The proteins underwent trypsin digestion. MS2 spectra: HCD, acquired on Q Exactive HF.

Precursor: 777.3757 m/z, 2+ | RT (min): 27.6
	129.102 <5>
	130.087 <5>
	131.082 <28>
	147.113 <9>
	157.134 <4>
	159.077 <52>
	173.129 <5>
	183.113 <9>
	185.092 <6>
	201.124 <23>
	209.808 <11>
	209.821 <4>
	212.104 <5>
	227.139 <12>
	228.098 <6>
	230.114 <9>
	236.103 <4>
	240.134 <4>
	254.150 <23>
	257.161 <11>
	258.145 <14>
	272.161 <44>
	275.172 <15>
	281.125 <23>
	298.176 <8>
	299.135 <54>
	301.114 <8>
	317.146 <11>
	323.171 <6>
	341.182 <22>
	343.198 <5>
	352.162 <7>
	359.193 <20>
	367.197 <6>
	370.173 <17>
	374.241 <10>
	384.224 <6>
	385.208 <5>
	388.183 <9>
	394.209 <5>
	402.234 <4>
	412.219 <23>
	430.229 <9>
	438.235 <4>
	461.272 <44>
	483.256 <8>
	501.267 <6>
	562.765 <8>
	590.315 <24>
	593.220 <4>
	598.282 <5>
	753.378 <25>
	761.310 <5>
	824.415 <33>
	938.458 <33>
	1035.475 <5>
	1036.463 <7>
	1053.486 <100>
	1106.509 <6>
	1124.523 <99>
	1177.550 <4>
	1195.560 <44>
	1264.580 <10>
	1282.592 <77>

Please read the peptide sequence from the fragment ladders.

For precursor m/z 777.3757 and charge 2+: neutral mass 1552.737 Da.

Here is the y series, read from the C-terminus and starting from water plus a proton (19.018):
y1 147.113: +128.095 = K
y2 275.172: +128.059 = Q
y3 374.241: +99.069 = V
y4 461.272: +87.031 = S
y5 590.315: +129.043 = E
y6 753.378: +163.063 = Y
y7 824.415: +71.037 = A
y8 938.458: +114.043 = N
y9 1053.486: +115.028 = perhaps D
y10 1124.523: +71.037 = A
y11 1195.560: +71.037 = A
y12 1282.592: +87.032 = S
From the final y ion to the full peptide (MH+): 271.15 = a gap, left open

The b ladder begins at 1.007 (a proton) and is read from the N-terminus:
b2 159.077: +158.070 = maybe A + S, or G + T; order not shown
b3 272.161: +113.084 = L/I
b4 359.193: +87.032 = S
b5 430.229: +71.036 = A
b6 501.267: +71.038 = A

Sequence with mass gaps: <158.070>LSAA<115.028>NAYESVQK. L stands for leucine or isoleucine, which have the same mass.

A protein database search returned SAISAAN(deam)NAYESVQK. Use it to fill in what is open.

- SA: calculated 158.069, observed 158.070
- N(deam): calculated 115.027, observed 115.028
Calculated mass 1552.737 Da; observed 1552.737 Da.

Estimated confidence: 0.98
Fragment annotation: {"147.11": "y_1", "275.17": "y_2", "374.24": "y_3", "461.27": "y_4", "590.32": "y_5", "753.38": "y_6", "824.42": "y_7", "938.46": "y_8", "1053.49": "y_9", "1124.52": "y_10", "562.77": "y_10^2", "1195.56": "y_11", "598.28": "y_11^2", "1282.59": "y_12", "159.08": "b_2", "272.16": "b_3", "359.19": "b_4", "430.23": "b_5", "501.27": "b_6", "129.10": "y_1-H2O", "130.09": "y_1-NH3", "257.16": "y_2-H2O", "258.15": "y_2-NH3", "1035.48": "y_9-H2O", "1036.46": "y_9-NH3", "1106.51": "y_10-H2O", "1177.55": "y_11-H2O", "1264.58": "y_12-H2O", "254.15": "b_3-H2O", "341.18": "b_4-H2O", "412.22": "b_5-H2O", "483.26": "b_6-H2O", "131.08": "a_2", "402.23": "a_5", "173.13": "int IS-CO", "183.11": "int IS-H2O", "201.12": "int IS", "212.10": "int SAA-H2O", "230.11": "int SAA", "301.11": "int AN(deam)N", "343.20": "int AISA"}